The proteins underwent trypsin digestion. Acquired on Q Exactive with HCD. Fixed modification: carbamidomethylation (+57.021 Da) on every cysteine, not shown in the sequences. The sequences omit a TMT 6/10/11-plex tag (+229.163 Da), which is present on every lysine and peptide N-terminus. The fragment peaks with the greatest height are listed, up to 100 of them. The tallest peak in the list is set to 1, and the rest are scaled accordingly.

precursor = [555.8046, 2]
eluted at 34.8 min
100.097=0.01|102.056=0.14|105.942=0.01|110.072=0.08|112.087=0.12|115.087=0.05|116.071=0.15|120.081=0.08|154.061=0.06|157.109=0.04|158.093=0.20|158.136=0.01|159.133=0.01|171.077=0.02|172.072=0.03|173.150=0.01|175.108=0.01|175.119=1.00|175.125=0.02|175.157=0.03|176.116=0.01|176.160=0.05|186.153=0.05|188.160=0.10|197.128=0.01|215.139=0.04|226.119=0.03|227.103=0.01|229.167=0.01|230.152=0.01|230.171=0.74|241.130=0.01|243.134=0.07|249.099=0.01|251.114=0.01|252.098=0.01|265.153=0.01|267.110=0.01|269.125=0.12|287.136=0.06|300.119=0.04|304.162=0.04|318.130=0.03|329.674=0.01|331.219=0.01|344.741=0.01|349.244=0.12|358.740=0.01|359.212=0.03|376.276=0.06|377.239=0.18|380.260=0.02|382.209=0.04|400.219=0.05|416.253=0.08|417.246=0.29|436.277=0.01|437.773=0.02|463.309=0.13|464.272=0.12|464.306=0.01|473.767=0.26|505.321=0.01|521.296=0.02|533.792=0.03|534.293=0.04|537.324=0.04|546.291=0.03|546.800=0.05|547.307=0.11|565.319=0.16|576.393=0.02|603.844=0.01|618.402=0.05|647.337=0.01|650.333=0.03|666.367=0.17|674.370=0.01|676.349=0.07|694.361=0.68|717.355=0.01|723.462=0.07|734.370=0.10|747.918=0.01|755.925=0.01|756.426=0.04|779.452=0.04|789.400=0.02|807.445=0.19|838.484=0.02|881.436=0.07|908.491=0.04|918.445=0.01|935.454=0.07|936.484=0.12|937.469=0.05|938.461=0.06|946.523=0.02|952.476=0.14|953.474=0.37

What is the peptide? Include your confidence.
FSTELER (99%)

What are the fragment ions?
| m/z | ion |
|---|---|
| 175.119 | y1 |
| 304.162 | y2 |
| 417.246 | y3 |
| 546.291 | y4 |
| 647.337 | y5 |
| 734.370 | y6 |
| 377.239 | b1 |
| 464.272 | b2 |
| 565.319 | b3 |
| 694.361 | b4 |
| 807.445 | b5 |
| 936.484 | b6 |
| 157.109 | y1-H2O |
| 158.093 | y1-NH3 |
| 287.136 | y2-NH3 |
| 400.219 | y3-NH3 |
| 547.307 | b3-H2O |
| 676.349 | b4-H2O |
| 349.244 | a1 |
| 436.277 | a2 |
| 537.324 | a3 |
| 666.367 | a4 |
| 779.452 | a5 |
| 908.491 | a6 |
| 546.800 | precursor-H2O 2+ |
| 215.139 | internal EL-CO |
| 243.134 | internal EL |
| 300.119 | internal STE-H2O |
| 318.130 | internal STE |
| 102.056 | E immonium |
| 112.087 | R-NH3 immonium |
| 120.081 | F immonium |
| 230.171 | intact tag |

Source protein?
Switch-associated protein 70 (Swap70, Q6A028), residues 387 to 393.

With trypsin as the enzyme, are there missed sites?
None present.

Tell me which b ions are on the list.
b1, b2, b3, b4, b5 and b6.

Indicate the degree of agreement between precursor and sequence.
That is an error of +2.4 ppm, since the calculated m/z is 555.8033.